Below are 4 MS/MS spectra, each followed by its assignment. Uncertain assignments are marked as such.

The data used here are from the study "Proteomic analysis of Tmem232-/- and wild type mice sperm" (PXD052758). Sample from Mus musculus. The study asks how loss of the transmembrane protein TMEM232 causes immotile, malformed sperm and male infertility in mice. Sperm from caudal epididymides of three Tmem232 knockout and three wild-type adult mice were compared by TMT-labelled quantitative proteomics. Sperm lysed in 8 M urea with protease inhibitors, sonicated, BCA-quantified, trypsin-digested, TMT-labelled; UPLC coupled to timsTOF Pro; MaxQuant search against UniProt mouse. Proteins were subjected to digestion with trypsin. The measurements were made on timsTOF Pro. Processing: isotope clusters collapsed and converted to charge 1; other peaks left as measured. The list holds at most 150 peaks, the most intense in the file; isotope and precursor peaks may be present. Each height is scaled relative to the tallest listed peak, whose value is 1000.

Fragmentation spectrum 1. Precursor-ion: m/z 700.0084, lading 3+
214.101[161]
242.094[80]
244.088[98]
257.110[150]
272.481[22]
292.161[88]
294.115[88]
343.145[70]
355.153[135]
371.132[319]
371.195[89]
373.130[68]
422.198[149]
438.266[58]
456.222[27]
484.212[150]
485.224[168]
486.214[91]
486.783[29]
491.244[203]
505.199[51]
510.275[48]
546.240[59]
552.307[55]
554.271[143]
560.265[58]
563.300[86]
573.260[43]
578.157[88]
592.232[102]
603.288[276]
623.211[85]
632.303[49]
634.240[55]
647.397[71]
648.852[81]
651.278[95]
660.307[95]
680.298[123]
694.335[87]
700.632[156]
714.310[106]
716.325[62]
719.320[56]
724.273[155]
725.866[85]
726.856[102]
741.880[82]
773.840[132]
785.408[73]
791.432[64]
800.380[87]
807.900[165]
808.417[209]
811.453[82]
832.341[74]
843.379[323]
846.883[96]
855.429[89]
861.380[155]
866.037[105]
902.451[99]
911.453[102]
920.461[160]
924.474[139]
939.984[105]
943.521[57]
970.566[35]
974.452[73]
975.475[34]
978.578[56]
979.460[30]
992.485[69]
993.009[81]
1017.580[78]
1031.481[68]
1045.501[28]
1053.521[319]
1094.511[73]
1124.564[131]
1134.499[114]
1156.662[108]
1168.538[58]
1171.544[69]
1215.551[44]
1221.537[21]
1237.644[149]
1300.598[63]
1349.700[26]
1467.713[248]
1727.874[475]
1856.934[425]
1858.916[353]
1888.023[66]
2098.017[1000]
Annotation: 438.266 -> y3 +YKK; 552.307 -> y4 +N; 924.474 -> y7 +DKE; 1053.521 -> y8 +E; 1124.564 -> y9 +A; 1237.644 -> y10 +L; 861.380 -> b7; 974.452 -> b8 +L; 1045.501 -> b9 +A; 791.432 -> y6-H2O; 554.271 -> y9-NH3++; 843.379 -> b7-H2O; 694.335 -> prec-NH3+++; 2098.017 -> prec
Candidates:
  C(cam)LELFS(-h2o)ELAEDKENYKK	speculative, 15%
  C(cam)LE(-h2o)LFSELAEDKENYKK	speculative, 10%
  C(cam)LELFSE(-h2o)LAEDKENYKK	speculative, 10%
Same sequence; the site is what is uncertain.

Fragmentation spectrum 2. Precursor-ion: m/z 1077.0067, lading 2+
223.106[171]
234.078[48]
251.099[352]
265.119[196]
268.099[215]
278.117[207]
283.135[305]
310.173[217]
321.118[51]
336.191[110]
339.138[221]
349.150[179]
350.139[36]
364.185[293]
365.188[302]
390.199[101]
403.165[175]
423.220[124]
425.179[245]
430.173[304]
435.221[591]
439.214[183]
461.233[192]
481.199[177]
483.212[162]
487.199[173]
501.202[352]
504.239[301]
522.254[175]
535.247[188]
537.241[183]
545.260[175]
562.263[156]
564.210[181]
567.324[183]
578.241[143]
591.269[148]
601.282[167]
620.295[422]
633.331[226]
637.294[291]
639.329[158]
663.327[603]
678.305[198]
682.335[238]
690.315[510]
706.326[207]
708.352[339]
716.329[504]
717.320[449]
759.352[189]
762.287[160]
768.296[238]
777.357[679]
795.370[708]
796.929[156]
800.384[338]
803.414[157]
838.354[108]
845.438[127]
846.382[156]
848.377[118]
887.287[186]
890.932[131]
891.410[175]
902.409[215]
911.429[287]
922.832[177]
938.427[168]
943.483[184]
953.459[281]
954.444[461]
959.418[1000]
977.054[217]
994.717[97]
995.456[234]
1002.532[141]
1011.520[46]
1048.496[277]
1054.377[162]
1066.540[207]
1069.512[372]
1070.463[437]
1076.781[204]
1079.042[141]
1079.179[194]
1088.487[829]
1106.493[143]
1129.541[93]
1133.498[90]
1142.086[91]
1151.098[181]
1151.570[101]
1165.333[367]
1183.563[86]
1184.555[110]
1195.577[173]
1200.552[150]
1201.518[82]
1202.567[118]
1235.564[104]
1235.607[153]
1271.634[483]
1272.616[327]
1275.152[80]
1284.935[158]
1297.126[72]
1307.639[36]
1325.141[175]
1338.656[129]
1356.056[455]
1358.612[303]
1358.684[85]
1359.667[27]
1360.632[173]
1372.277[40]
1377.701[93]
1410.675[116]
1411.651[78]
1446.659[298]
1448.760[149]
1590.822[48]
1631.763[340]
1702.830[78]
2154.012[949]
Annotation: 310.173 -> y2 +YK; 439.214 -> y3 +E; 716.329 -> y5 +YN; 902.409 -> y6 +W; 959.418 -> y7 +G; 1200.552 -> y9 +IQ; 1358.612 -> y11 +SA; 1631.763 -> y13 +WS; 251.099 -> b2 +SY; 364.185 -> b3 +L; 435.221 -> b4 +A; 522.254 -> b5 +S; 795.370 -> b7 +WS; 1066.540 -> b10 +SAI; 535.247 -> y4-H2O; 1070.463 -> y8-NH3; 504.239 -> b5-H2O; 690.315 -> b6-H2O; 777.357 -> b7-H2O; 1048.496 -> b10-H2O; 223.106 -> a2; 336.191 -> a3
Candidates:
  SYLASWSSAIQGWYNEYK	firm, 99%
Modifications: none; Molecular formula: C101H137N23O30; Monoisotopic mass: 2151.9902 Da; Precursor mass error: +4.0 ppm; Explained intensity: 28%; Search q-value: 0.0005; Source protein: Cysteine-rich secretory protein 1 (Crisp1, Q03401); Location: 104-121; Protein's organism: Mus musculus

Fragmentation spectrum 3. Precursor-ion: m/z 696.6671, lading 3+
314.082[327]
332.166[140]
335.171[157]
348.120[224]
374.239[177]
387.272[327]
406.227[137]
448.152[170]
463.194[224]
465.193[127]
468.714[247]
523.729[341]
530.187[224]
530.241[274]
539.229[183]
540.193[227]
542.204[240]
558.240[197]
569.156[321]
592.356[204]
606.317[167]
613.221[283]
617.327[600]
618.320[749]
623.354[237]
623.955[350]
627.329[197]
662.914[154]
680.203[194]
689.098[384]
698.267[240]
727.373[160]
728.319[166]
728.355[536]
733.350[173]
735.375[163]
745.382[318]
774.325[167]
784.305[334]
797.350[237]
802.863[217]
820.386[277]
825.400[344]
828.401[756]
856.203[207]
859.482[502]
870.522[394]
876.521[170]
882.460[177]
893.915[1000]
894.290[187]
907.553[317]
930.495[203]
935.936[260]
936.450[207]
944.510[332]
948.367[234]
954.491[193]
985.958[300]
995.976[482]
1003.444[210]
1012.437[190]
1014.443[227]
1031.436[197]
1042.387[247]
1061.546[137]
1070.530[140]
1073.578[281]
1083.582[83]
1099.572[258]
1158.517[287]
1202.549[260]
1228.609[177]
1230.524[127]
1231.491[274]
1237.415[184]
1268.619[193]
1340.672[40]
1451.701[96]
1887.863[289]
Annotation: 406.227 -> y4; 617.327 -> y6 +PN; 745.382 -> y7 +Q; 1340.672 -> y12; 735.375 -> y13++ +E; 828.401 -> y15++ +DA; 893.915 -> y16++ +M; 1887.863 -> y17 +T; 1012.437 -> b9; 1230.524 -> b11 +FA; 727.373 -> y7-H2O; 728.355 -> y7-NH3; 1451.701 -> y13-H2O; 935.936 -> y17-NH3++; 985.958 -> y18-H2O++; 348.120 -> internal TMD; 465.193 -> internal AELE(na)
Candidates:
  VTTMDAELEFAIQPNTTGK + a sodium ion in place of a proton (+21.982 Da) (site open)	good, 90%

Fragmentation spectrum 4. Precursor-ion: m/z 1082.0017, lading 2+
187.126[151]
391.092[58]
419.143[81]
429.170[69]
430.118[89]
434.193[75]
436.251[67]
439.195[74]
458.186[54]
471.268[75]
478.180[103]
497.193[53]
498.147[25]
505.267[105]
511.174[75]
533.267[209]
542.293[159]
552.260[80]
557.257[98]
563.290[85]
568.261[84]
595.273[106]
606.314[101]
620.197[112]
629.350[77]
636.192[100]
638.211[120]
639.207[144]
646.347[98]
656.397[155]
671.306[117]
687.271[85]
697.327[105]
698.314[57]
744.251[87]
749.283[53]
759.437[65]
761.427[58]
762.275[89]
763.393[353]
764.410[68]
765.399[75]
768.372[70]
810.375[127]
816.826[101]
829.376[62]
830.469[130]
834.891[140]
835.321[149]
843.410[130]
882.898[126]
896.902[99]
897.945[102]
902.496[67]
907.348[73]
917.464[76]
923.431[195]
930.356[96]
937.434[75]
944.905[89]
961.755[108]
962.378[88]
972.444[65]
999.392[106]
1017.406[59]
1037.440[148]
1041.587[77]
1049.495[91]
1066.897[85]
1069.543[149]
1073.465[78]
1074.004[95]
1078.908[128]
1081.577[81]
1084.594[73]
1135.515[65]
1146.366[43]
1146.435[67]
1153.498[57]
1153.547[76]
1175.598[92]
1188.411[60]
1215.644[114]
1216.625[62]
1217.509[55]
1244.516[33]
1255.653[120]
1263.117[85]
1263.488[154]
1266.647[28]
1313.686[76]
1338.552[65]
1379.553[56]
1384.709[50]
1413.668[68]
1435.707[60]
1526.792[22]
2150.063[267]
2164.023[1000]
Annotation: 434.193 -> y4; 533.267 -> y5 +V; 646.347 -> y6 +I; 759.437 -> y7 +L; 830.469 -> y8 +A; 1215.644 -> y12; 763.393 -> y15++ +PVN; 843.410 -> y16++ +C(cam); 923.431 -> y17++ +C(cam); 478.180 -> b4; 638.211 -> b5 +C(cam); 1069.543 -> y11-NH3; 834.891 -> y16-NH3++; 620.197 -> b5-H2O; 930.356 -> b8-H2O; 429.170 -> internal NENA
Candidates:
  SMVC(cam)C(cam)PVNENAAALIVSDGR	good, 90%
Modifications: carbamidomethylation on C4 and carbamidomethylation on C5; Molecular formula: C87H147N27O31S3; Monoisotopic mass: 2161.9918 Da; Precursor mass error: -1.4 ppm; Explained intensity: 21%; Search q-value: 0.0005; Source protein: WD repeat-containing protein 11 (Wdr11, Q8K1X1); Location: 360-379; Protein's organism: Mus musculus